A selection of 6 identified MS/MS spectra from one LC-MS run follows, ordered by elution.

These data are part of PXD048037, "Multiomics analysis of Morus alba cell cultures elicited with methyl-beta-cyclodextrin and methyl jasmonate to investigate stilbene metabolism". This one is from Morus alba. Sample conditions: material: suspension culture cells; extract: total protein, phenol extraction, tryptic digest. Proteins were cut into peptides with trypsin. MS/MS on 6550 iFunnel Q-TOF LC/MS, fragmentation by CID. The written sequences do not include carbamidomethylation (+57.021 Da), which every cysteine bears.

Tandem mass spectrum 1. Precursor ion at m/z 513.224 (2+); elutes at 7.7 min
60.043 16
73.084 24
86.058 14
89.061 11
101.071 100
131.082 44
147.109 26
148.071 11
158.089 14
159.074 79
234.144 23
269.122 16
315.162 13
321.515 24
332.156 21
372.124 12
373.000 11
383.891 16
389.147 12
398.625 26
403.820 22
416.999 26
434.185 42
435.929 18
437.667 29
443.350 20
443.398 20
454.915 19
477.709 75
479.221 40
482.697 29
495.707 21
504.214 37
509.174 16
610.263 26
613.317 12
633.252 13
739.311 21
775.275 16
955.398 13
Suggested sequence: ASQEMMNSK, almost certain
PTMs: none
Chemical formula: C39H68N12O16S2
Neutral mass: 1024.433 Da
Fragment ions:
60.043 16 S immonium
73.084 24 ?
86.058 14 ?
89.061 11 ?
101.071 100 Q immonium
131.082 44 a2
147.109 26 y1
148.071 11 ?
158.089 14 ?
159.074 79 b2
234.144 23 y2
269.122 16 b3-H2O
315.162 13 ?
321.515 24 ?
332.156 21 ?
372.124 12 ?
373.000 11 ?
383.891 16 ?
389.147 12 int(QEM)
398.625 26 ?
403.820 22 ?
416.999 26 ?
434.185 42 y7++
435.929 18 ?
437.667 29 ?
443.350 20 ?
443.398 20 ?
454.915 19 ?
477.709 75 y8++
479.221 40 y4
482.697 29 ?
495.707 21 ?
504.214 37 prec-H2O++
509.174 16 ?
610.263 26 y5
613.317 12 ?
633.252 13 ?
739.311 21 y6
775.275 16 b7-NH3
955.398 13 ?

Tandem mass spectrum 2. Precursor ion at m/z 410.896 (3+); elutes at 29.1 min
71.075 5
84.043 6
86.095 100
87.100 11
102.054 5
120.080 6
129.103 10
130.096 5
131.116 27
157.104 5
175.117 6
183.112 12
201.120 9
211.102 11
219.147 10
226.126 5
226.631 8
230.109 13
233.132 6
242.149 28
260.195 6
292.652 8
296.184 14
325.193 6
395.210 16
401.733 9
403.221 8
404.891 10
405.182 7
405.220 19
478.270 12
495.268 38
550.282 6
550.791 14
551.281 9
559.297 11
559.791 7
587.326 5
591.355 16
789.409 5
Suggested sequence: LQSIKEEIDR, highly likely
PTMs: none
Chemical formula: C52H91N15O19
Neutral mass: 1229.666 Da
Fragment ions:
71.075 5 ?
84.043 6 ?
86.095 100 L/I immonium
87.100 11 L/I immonium isotope
102.054 5 E immonium
120.080 6 ?
129.103 10 ?
130.096 5 ?
131.116 27 ?
157.104 5 ?
175.117 6 y1
183.112 12 ?
201.120 9 ?
211.102 11 ?
219.147 10 ?
226.126 5 ?
226.631 8 ?
230.109 13 ?
233.132 6 ?
242.149 28 b2
260.195 6 ?
292.652 8 ?
296.184 14 ?
325.193 6 ?
395.210 16 y6++
401.733 9 ?
403.221 8 ?
404.891 10 prec-H2O+++
405.182 7 ?
405.220 19 prec-NH3+++
478.270 12 ?
495.268 38 y8++
550.282 6 y9-H2O++
550.791 14 y9-NH3++
551.281 9 ?
559.297 11 y9++
559.791 7 ?
587.326 5 ?
591.355 16 ?
789.409 5 y6

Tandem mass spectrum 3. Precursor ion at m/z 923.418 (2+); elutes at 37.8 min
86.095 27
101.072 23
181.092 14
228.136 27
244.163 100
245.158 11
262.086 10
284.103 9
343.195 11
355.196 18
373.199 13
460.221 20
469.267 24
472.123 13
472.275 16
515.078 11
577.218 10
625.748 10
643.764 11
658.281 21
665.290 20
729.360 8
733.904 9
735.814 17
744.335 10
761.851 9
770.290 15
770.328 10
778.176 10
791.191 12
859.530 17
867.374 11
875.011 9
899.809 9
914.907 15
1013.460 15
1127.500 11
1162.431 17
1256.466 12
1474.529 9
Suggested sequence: INMTCVNHESGMVEPK, highly likely
PTMs: only the fixed ones
Chemical formula: C75H124N22O26S3
Neutral mass: 1844.821 Da
Fragment ions:
86.095 27 L/I immonium
101.072 23 ?
181.092 14 ?
228.136 27 b2
244.163 100 y2
245.158 11 ?
262.086 10 int(TC)
284.103 9 ?
343.195 11 ?
355.196 18 y3-H2O
373.199 13 ?
460.221 20 b4
469.267 24 ?
472.123 13 ?
472.275 16 y4
515.078 11 ?
577.218 10 ?
625.748 10 ?
643.764 11 ?
658.281 21 ?
665.290 20 ?
729.360 8 y7-H2O
733.904 9 ?
735.814 17 y13-NH3++
744.335 10 y13++
761.851 9 ?
770.290 15 ?
770.328 10 ?
778.176 10 ?
791.191 12 ?
859.530 17 ?
867.374 11 ?
875.011 9 ?
899.809 9 ?
914.907 15 prec-NH3++
1013.460 15 y9
1127.500 11 y10
1162.431 17 ?
1256.466 12 ?
1474.529 9 ?

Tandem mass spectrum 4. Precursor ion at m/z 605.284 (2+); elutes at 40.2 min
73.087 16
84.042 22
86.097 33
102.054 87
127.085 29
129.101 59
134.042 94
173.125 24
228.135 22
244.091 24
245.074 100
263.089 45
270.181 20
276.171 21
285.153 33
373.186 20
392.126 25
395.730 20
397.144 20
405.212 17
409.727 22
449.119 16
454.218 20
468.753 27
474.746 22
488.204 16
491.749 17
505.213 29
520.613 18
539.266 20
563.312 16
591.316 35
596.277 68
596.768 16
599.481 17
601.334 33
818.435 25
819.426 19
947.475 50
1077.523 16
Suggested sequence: FKDSINLEED, almost certain
PTMs: none
Chemical formula: C52H80N12O21
Neutral mass: 1208.553 Da
Fragment ions:
73.087 16 ?
84.042 22 ?
86.097 33 L/I immonium
102.054 87 E immonium
127.085 29 ?
129.101 59 ?
134.042 94 ?
173.125 24 ?
228.135 22 ?
244.091 24 ?
245.074 100 y2-H2O
263.089 45 y2
270.181 20 ?
276.171 21 b2
285.153 33 ?
373.186 20 b3-H2O
392.126 25 y3
395.730 20 ?
397.144 20 ?
405.212 17 ?
409.727 22 b7++
449.119 16 ?
454.218 20 ?
468.753 27 ?
474.746 22 ?
488.204 16 ?
491.749 17 ?
505.213 29 y4
520.613 18 ?
539.266 20 ?
563.312 16 ?
591.316 35 b5
596.277 68 prec-H2O++
596.768 16 prec-NH3++
599.481 17 ?
601.334 33 ?
818.435 25 b7
819.426 19 ?
947.475 50 b8
1077.523 16 ?

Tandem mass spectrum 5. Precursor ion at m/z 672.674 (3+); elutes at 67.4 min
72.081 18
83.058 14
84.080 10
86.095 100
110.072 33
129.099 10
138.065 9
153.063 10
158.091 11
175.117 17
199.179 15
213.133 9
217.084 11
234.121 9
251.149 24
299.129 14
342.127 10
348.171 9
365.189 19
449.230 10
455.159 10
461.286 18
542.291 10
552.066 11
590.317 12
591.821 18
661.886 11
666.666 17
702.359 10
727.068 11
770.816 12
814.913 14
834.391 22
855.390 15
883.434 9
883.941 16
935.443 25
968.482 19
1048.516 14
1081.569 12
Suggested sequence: HLNLDFDLITDEETGKR, almost certain
PTMs: none
Chemical formula: C87H138N24O31
Neutral mass: 2015.000 Da
Fragment ions:
72.081 18 ?
83.058 14 ?
84.080 10 K-NH3 immonium
86.095 100 L/I immonium
110.072 33 H immonium
129.099 10 ?
138.065 9 ?
153.063 10 ?
158.091 11 y1-NH3
175.117 17 y1
199.179 15 ?
213.133 9 ?
217.084 11 ?
234.121 9 ?
251.149 24 b2
299.129 14 ?
342.127 10 ?
348.171 9 b3-NH3
365.189 19 b3
449.230 10 ?
455.159 10 ?
461.286 18 y4
542.291 10 ?
552.066 11 ?
590.317 12 y5
591.821 18 b10++
661.886 11 ?
666.666 17 prec-H2O+++
702.359 10 ?
727.068 11 ?
770.816 12 ?
814.913 14 ?
834.391 22 y7
855.390 15 b7
883.434 9 y15++
883.941 16 y15++ isotope
935.443 25 y8
968.482 19 b8
1048.516 14 y9
1081.569 12 b9

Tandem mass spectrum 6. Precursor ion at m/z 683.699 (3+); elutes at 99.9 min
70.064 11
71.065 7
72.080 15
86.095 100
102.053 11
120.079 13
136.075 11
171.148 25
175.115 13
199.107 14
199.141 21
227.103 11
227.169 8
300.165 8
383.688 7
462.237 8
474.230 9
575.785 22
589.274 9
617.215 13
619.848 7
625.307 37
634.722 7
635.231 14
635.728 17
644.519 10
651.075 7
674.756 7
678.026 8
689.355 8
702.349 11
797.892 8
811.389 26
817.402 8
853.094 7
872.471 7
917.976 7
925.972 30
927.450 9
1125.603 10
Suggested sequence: VVVFLHGFPEIWYTWR, highly likely
PTMs: none
Chemical formula: C104H141N23O21
Neutral mass: 2048.075 Da
Fragment ions:
70.064 11 P immonium
71.065 7 ?
72.080 15 V immonium
86.095 100 L/I immonium
102.053 11 E immonium
120.079 13 F immonium
136.075 11 Y immonium
171.148 25 a2
175.115 13 ?
199.107 14 int(PE-CO)
199.141 21 b2
227.103 11 int(PE)
227.169 8 ?
300.165 8 ?
383.688 7 ?
462.237 8 ?
474.230 9 ?
575.785 22 y8++
589.274 9 ?
617.215 13 ?
619.848 7 b11++
625.307 37 y4
634.722 7 ?
635.231 14 ?
635.728 17 ?
644.519 10 ?
651.075 7 ?
674.756 7 ?
678.026 8 ?
689.355 8 ?
702.349 11 ?
797.892 8 ?
811.389 26 y5
817.402 8 ?
853.094 7 ?
872.471 7 ?
917.976 7 ?
925.972 30 y14++
927.450 9 ?
1125.603 10 b10